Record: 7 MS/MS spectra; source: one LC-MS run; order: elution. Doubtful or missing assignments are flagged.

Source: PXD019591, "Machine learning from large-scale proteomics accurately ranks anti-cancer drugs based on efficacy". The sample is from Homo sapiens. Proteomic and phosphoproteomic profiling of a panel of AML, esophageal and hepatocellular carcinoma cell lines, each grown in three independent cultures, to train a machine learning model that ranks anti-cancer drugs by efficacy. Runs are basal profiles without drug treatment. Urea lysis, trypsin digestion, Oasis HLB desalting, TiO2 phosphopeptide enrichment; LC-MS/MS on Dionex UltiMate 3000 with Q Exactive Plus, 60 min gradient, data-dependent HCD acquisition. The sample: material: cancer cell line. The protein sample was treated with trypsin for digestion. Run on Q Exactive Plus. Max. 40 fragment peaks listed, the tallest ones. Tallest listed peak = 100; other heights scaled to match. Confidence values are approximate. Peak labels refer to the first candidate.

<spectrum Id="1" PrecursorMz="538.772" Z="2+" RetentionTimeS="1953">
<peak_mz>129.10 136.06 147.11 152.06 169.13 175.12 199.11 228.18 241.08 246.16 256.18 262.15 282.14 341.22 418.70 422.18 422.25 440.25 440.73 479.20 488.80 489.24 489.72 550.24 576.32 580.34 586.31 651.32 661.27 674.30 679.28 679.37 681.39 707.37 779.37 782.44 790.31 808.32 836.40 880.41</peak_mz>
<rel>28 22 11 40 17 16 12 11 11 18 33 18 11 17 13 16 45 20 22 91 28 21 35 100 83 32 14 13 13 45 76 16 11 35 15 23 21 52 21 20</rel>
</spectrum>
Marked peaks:
y1 +K 147.11
y7 779.37
y8 +T 880.41
y9^2 +P 489.24
y1-H2O 129.10
y6-H3PO4 580.34
y7-H3PO4 681.39
y8-H3PO4 782.44
y9-H3PO4^2 440.25
a2 169.13
Top hit: VPTTPAS(+79.97)PVK
Certainty: leaning
Next best: VPTT(+79.97)PASPVK, doubtful
The site of the modification is ambiguous.

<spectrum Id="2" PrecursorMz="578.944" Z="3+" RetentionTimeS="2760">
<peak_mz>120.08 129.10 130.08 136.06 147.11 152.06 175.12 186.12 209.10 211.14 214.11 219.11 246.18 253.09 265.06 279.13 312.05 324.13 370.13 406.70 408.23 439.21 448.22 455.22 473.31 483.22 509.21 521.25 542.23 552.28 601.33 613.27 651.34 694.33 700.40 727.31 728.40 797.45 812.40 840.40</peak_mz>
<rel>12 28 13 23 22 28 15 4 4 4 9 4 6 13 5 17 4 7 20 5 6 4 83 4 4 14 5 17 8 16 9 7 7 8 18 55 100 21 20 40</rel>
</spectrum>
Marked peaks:
y1 +K 147.11
y2 +V 246.18
y5 +GGL 473.31
y9^2 448.22
b2 +AF 219.11
b4^2 +AH 214.11
b5 +D 542.23
b6 +A 613.27
b8 +GG 727.31
b9 +L 840.40
y1-H2O 129.10
y1-NH3 130.08
y8-H3PO4 700.40
y9-H3PO4 797.45
y9-H2O^2 439.21
a9 812.40
internal-AH 209.10
internal-LP 211.14
internal-PS(+79.97) 265.06
internal-AHD 324.13
Imm-F 120.08
Top hit: AFAHDAGGLPS(+79.97)GTGGLVK
Certainty: leaning
Next best: AFAHDAGGLPSGT(+79.97)GGLVK, doubtful
The site of the modification is ambiguous.

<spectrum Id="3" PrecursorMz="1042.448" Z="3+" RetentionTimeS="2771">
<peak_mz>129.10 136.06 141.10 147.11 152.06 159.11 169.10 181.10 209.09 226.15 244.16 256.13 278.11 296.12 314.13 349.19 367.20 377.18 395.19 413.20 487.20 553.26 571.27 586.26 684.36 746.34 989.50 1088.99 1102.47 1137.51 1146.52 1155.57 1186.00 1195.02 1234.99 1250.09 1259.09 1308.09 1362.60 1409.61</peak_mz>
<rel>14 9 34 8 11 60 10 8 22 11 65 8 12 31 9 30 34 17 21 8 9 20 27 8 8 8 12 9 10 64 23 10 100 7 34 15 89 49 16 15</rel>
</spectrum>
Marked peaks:
y1 +K 147.11
y2 +P 244.16
y5 +PDD 571.27
y6 +L 684.36
y9 +PAH 989.50
b3 +EPS 314.13
b4 +V 413.20
y1-H2O 129.10
y2-H2O 226.15
y5-H2O 553.26
y11-H3PO4 1155.57
y24-H3PO4^2 1308.09
b2-H2O 209.09
b3-H2O 296.12
b4-H2O 395.19
internal-PAS 256.13
internal-PASC(+57.02)A 487.20
internal-PASC(+57.02)AV 586.26
Top hit: EPSVPASC(+57.02)AVSATYERS(+79.97)PS(+79.97)PAHLPDDPK
Certainty: tentative
Next best: EPSVPAS(+79.97)C(+57.02)AVSATYERSPS(+79.97)PAHLPDDPK, doubtful; EPSVPASC(+57.02)AVS(+79.97)ATYERSPS(+79.97)PAHLPDDPK, doubtful; EPSVPASC(+57.02)AVSATY(+79.97)ERSPS(+79.97)PAHLPDDPK, doubtful
The site of the modification is ambiguous.

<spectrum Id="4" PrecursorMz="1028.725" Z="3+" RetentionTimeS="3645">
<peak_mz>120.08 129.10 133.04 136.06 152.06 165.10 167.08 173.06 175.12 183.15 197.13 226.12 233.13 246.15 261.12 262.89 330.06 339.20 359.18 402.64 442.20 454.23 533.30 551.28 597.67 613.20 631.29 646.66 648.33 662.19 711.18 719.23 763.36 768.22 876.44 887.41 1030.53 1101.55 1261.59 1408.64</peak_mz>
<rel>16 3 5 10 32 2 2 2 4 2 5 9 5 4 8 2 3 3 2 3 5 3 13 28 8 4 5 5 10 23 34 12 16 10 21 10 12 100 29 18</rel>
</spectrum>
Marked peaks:
y1 +R 175.12
y2 +A 246.15
y5 +STV 533.30
y6 +D 648.33
y7 +D 763.36
y8 +L 876.44
y10 +PQ 1101.55
y10^2 551.28
y11 +C(+57.02) 1261.59
y11^2 631.29
y12 +F 1408.64
b10^2 646.66
b11^2 +E 711.18
b10-H3PO4^2 597.67
b11-H3PO4^2 662.19
internal-PQ 226.12
internal-PQL 339.20
Imm-F 120.08
Imm-C(cam) 133.04
Top hit: AM(+15.99)DNHS(+79.97)DS(+79.97)EEELAAFC(+57.02)PQLDDSTVAR
Certainty: fairly confident
Next best: nothing close
Chemical formula: C118H184N34O55P2S2
Explained intensity: 72%

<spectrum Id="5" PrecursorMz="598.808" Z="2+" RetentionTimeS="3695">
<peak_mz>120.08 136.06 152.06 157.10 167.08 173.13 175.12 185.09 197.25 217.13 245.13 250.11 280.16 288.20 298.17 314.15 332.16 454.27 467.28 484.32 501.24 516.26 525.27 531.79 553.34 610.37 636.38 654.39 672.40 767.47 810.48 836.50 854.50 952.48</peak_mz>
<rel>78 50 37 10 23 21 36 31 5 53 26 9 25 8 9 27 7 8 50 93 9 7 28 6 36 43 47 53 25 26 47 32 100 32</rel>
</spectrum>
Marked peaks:
y1 +R 175.12
y2 +L 288.20
y4 +PV 484.32
y8 952.48
y9^2 +P 525.27
b2 +FP 245.13
b3 +S 332.16
y5-H3PO4 553.34
y6-H3PO4 654.39
y7-H3PO4 767.47
y8-H3PO4 854.50
y9-H2O^2 516.26
b3-H2O 314.15
a2 217.13
internal-PS-CO 157.10
internal-PS-H2O 167.08
internal-PS 185.09
internal-PSL-H2O 280.16
internal-PSL 298.17
Imm-F 120.08
Top hit: FPSLTS(+79.97)PVLR
Certainty: confident
Next best: nothing close
Chemical formula: C52H86N13O17P
Explained intensity: 64%

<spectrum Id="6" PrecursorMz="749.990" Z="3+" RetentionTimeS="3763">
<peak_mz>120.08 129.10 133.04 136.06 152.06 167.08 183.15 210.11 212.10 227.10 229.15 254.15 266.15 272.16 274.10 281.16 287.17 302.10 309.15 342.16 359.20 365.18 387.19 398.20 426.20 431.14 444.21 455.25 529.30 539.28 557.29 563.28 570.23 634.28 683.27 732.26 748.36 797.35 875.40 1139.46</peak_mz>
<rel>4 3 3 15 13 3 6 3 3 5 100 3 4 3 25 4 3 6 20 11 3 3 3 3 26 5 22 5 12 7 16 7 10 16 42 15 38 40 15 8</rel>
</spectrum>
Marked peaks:
y4 570.23
y5^2 +L 342.16
y6 +N 797.35
b10 1139.46
b4-H2O 398.20
Top hit: ADTKAQT(+79.97)DIDSPQNLVT(+79.97)DR
Certainty: doubtful
Next best: ADT(+79.97)KAQTDIDSPQNLVT(+79.97)DR, doubtful; ADTKAQTDIDS(+79.97)PQNLVT(+79.97)DR, doubtful
The site of the modification is ambiguous.

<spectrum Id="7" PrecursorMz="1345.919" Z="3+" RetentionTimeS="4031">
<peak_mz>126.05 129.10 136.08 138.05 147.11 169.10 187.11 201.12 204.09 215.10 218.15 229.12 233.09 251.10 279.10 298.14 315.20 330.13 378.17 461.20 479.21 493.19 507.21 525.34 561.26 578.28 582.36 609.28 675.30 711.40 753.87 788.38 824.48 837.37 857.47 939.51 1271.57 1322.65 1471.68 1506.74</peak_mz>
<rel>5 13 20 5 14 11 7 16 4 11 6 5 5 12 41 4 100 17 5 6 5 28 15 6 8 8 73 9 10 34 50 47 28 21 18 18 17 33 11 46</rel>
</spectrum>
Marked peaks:
y1 +K 147.11
y2 +A 218.15
y3 +P 315.20
y5 +PL 525.34
y6 +G 582.36
y7 +E 711.40
y8 +I 824.48
y9 +D 939.51
b2 +YD 279.10
b3 +V 378.17
b4 +D 493.19
y1-H2O 129.10
y2-NH3 201.12
y14-H3PO4 1322.65
y16-H3PO4 1506.74
y16-H3PO4^2 753.87
y17-H3PO4^2 837.37
b6-H2O 675.30
b7-H2O 788.38
a2 251.10
internal-PA 169.10
internal-DV-CO 187.11
internal-DV 215.10
internal-DL 229.12
internal-DVD 330.13
Imm-Y 136.08
Top hit: YDVDLSLTTQDTEHDMVISTS(+79.97)PSGGS(+79.97)EADIEGPLPAK
Certainty: doubtful
Next best: YDVDLSLTTQDTEHDMVIS(+79.97)TSPSGGS(+79.97)EADIEGPLPAK, doubtful; YDVDLS(+79.97)LTTQDTEHDMVISTSPSGGS(+79.97)EADIEGPLPAK, doubtful; YDVDLSLTTQDTEHDMVISTS(+79.97)PS(+79.97)GGSEADIEGPLPAK, doubtful
The site of the modification is ambiguous.